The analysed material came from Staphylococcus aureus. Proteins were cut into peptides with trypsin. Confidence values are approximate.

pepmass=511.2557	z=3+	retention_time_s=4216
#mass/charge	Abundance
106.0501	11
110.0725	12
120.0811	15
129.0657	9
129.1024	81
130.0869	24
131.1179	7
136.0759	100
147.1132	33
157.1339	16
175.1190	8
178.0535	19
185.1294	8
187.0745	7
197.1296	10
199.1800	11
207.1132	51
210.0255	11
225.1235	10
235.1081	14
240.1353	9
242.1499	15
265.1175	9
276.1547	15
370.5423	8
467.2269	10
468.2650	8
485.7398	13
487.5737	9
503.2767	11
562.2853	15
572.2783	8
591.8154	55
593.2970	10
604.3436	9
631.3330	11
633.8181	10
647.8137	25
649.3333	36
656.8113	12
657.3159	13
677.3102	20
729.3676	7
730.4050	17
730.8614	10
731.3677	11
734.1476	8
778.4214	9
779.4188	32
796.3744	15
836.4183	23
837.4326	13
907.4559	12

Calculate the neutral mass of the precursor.
First m/z − 1.00728, then × 3: 1530.745 Da.

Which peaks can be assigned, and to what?
y_1 (147.1132), y_2 (276.1547), y_5 (562.2853), y_6 (677.3102), y_10 2+ (591.8154), y_11 2+ (649.3333), y_12 2+ (730.8614), y_12 3+ (487.5737), b_2 (235.1081), b_8 2+ (485.7398), y_1-H2O (129.1024), y_1-NH3 (130.0869), b_7-H2O (837.4326), a_2 (207.1132), imm H (110.0725), imm Y (136.0759), y_12 2+ 13C (731.3677)

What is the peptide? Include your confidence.
AYDHRVIDQSAEK - 0.99